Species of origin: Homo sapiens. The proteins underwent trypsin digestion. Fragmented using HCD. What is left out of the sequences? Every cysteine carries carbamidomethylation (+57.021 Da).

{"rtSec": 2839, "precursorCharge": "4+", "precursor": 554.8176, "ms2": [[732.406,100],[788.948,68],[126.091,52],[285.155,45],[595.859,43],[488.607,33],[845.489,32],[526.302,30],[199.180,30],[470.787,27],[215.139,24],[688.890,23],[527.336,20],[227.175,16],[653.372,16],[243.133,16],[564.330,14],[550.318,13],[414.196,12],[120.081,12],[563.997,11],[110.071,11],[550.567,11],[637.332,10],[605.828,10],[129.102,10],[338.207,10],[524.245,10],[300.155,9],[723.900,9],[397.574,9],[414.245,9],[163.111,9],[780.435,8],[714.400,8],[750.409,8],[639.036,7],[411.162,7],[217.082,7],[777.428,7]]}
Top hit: [Acetyl]-GGKEILLSADHIIIATGGRPR
Confidence: confident, 99%
Elemental formula: C97H166N30O29; Theoretical neutral mass: 2215.2437 Da; Precursor error: -1.1 ppm; Share of listed intensity explained: 78%; Backbone bonds with an ion: 11 of 20; From protein: Thioredoxin reductase 2, mitochondrial (TXNRD2, Q9NNW7); Species: Homo sapiens; Observed mass: 2215.241 Da; Residues whose order the peaks leave open: G1-K3, H11-I12, A15-R21
Annotated peaks: immonium H at 110.071; internal IL-CO at 199.180; internal EI-CO at 215.139; internal IL at 227.175; internal EI at 243.133; b3 at 285.155; y11+++ at 397.574; internal SADH at 411.162; b4 at 414.196; y8++ at 414.245; y9++ at 470.787; y14+++ at 488.607; y15+++ at 526.302; p-H2O++++ at 550.318; p-H2O++++ 13C at 550.567; y16+++ at 563.997; y16+++ 13C at 564.330; y11++ at 595.859; y12++ at 653.372; y13++ at 688.890; y7 at 714.400; y14-NH3++ at 723.900; y14++ at 732.406; y15-NH3++ at 780.435; y15++ at 788.948; y16++ at 845.489